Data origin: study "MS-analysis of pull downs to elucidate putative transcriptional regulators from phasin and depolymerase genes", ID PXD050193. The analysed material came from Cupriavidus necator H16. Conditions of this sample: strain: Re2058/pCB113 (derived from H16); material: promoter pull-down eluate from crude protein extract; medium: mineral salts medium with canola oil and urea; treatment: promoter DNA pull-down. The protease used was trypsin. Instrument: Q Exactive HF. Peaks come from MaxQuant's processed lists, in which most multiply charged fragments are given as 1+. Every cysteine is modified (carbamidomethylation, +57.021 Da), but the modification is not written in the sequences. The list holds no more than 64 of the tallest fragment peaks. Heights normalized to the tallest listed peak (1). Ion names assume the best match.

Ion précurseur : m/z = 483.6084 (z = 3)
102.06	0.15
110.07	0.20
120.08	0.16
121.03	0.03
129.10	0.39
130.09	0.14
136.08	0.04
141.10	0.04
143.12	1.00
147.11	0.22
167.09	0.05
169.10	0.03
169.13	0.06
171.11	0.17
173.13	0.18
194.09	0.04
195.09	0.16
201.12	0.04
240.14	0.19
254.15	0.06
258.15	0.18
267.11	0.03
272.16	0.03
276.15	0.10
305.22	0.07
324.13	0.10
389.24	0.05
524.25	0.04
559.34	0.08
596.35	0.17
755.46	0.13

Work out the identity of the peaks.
{"147.11": "y_1 +K", "276.15": "y_2 +E", "389.24": "y_3 +I", "559.34": "y_5 +GI", "755.46": "y_7 +PV", "171.11": "b_2 +GL", "272.16": "b_3 +T", "129.10": "y_1-H2O", "130.09": "y_1-NH3", "258.15": "y_2-H2O", "254.15": "b_3-H2O", "143.12": "a_2", "167.09": "internal-GH-CO", "173.13": "internal-TV-CO", "195.09": "internal-GH", "201.12": "internal-TV", "267.11": "internal-HE", "324.13": "internal-GHE", "102.06": "imm E", "110.07": "imm H"}

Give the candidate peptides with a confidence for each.
GLTVGHEPVGIIEK
Match confidence: high, 99%